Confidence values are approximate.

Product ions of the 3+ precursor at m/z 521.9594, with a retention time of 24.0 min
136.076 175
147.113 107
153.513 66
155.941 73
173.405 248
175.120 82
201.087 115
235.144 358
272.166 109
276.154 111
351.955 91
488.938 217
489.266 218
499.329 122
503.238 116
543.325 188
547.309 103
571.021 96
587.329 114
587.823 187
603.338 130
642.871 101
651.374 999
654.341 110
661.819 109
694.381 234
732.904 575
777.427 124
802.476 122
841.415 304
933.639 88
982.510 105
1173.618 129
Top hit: VYKEQ[+0.9840]IAKLDVEK
Match confidence: strong
Formula: C71H118N16O23
Explained intensity: 52%
Bonds covered: 7 of 12
From protein: Large ribosomal subunit protein uL1 (rplA, A0A0D8FYQ8)
Protein's organism: Ferrimicrobium acidiphilum
Fragment matches: 147.113: y1, 276.154: y2, 603.338: y5, 802.476: y7, 1173.618: y10, 587.329: y10^2, 651.374: y11^2, 732.904: y12^2, 488.938: y12^3, 642.871: y11-17^2, 235.144: a2, 136.076: immonium Y

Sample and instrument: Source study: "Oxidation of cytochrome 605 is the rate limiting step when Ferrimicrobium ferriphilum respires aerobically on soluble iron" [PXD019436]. The sample analysed here came from Ferrimicrobium acidiphilum DSM 19497. Sample conditions: strain: DSM 19497; material: cells. Digestion: trypsin. How were the spectra acquired? On Orbitrap Fusion, using HCD.